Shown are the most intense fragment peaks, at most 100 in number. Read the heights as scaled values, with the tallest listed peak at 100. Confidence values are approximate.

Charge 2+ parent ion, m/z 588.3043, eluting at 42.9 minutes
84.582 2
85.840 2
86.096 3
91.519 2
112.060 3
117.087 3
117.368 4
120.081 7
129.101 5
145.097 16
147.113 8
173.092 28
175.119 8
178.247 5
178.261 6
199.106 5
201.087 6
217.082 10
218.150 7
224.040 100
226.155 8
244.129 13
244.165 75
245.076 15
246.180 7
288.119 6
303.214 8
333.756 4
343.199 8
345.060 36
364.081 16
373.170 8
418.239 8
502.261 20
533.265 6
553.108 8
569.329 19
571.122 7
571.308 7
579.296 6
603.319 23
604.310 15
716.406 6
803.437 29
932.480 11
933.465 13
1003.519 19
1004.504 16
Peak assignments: y1 at 147.11, y2 at 303.21, y3 at 418.24, y5 at 603.32, y6 at 716.41, y7 at 803.44, y8 at 932.48, y9 at 1003.52, y9 2+ at 502.26, b2 at 173.09, b3 at 244.13, b4 at 373.17, y1-H2O at 129.10, a2 at 145.10, precursor-H2O 2+ at 579.30, int(AES) at 288.12, immonium L/I at 86.10
Best hit: TAAESIANDRK (99%)
Mods: none; Formula: C47H82N16O19; Monoisotopic mass: 1174.5942 Da; Precursor mass error: -0.1 ppm; Matched intensity: 33%; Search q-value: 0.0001; Residues the ladder does not order: T1-A2, A7-N8

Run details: Conditions of this sample: organism: Saccharomyces cerevisiae. The protease used was trypsin. Fragmentation type: HCD.